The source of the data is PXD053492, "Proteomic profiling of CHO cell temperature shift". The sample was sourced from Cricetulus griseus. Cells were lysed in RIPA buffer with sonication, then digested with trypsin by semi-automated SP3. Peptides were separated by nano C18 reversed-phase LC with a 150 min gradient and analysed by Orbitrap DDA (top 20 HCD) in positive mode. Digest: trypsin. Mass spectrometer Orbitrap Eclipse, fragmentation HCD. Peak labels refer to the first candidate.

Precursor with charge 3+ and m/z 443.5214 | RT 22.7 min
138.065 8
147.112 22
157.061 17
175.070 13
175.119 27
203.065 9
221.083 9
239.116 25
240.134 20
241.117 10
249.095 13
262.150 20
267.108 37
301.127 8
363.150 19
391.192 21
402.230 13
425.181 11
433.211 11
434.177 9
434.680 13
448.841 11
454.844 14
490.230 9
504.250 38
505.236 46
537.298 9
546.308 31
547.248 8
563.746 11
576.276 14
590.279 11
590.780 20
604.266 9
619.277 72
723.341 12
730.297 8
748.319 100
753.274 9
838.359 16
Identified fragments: 175.12 = y1 +R, 262.15 = y2 +S, 391.19 = y3 +E, 505.24 = y4 +N, 576.28 = y5 +A, 723.34 = y6 +F, 838.36 = y7 +D, 563.75 = y9(2+) +C(cam)K, 203.07 = b2 +SD, 753.27 = b6, 175.07 = a2
Proposed sequence: SDC(cam)KDFANESR
Confidence: 0.99
Monoisotopic mass: 1327.5463 Da; Share of listed intensity explained: 25%; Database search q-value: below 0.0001; Observed mass: 1327.542 Da; Residues the ladder does not order: S1-D2, C3-K4